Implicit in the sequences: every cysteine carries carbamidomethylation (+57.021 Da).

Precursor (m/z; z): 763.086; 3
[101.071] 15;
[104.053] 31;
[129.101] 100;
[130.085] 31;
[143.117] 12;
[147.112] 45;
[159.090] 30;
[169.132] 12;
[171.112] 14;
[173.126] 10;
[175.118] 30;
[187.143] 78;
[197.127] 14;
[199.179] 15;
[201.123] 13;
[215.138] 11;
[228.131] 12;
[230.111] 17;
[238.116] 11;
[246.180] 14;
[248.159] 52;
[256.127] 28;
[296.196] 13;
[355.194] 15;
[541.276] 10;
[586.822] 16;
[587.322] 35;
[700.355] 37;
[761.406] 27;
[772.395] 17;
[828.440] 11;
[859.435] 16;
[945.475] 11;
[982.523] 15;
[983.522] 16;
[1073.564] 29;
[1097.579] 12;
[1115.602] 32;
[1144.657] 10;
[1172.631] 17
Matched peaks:
m/z 104.053: imm. M
m/z 129.101: y1-18
m/z 130.085: y1-17
m/z 143.117: LG-28 internal
m/z 147.112: y1
m/z 159.090: imm. W
m/z 171.112: LG internal
m/z 187.143: a2
m/z 197.127: b2-18
m/z 215.138: b2
m/z 228.131: LGG internal
m/z 238.116: PSA-18 internal
m/z 248.159: y2
m/z 256.127: PSA internal
m/z 355.194: VPSA internal
m/z 541.276: PSAVW internal
m/z 586.822: b11^2
m/z 761.406: y6
m/z 772.395: y14-17^2
m/z 945.475: b9
m/z 1073.564: b10
m/z 1097.579: y10-18
m/z 1115.602: y10
m/z 1172.631: b11
Suggested sequence: TLGGIREMSKVPSAVWIVDTK (high, 90%)
Matched intensity: 70%
Cleavages seen: 7 of 20
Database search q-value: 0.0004
Neutral mass: 2286.236 Da
Order taken from the database: T1-L2, G3-S9, P12-V15, W16-D19

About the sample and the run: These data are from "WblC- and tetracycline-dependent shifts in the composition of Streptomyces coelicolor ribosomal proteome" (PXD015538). The sample comes from Streptomyces coelicolor A3(2). The sample: strain: A3(2); material: 70S ribosome fraction; genotype: wblC deletion mutant; treatment: tetracycline; dose: 0.25 µg/ml; time: 2 h. Proteins were subjected to digestion with trypsin. Which instrument and fragmentation? Q Exactive and HCD.